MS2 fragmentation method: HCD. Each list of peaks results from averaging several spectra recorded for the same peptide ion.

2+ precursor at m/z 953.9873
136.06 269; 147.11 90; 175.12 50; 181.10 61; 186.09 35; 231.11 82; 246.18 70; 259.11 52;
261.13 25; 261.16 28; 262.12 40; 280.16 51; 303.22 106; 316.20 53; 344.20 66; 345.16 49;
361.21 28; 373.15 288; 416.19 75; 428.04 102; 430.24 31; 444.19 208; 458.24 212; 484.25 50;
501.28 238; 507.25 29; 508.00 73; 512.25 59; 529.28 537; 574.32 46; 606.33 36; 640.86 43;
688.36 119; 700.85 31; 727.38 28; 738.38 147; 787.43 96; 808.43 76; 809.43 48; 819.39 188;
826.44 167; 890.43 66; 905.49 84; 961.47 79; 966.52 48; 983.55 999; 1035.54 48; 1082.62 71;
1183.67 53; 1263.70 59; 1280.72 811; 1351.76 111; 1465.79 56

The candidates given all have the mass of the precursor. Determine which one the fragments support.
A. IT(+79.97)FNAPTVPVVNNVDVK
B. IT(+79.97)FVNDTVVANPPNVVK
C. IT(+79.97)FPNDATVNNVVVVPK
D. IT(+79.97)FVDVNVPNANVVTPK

Answer A: IT(+79.97)FNAPTVPVVNNVDVK.

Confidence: 99%
Explained peaks:
147.11,y1
186.09,NA internal
246.18,y2
262.12,FN internal
344.20,b3-H3PO4
361.21,y3
458.24,b4-H3PO4
529.28,b5-H3PO4
574.32,y5
640.86,y12++
688.36,y6
727.38,b7-H3PO4
787.43,y7
826.44,b8-H3PO4
966.52,y9-NH3
983.55,y9
1082.62,y10
1183.67,y11
1263.70,y12-NH3
1280.72,y12
1351.76,y13
1465.79,y14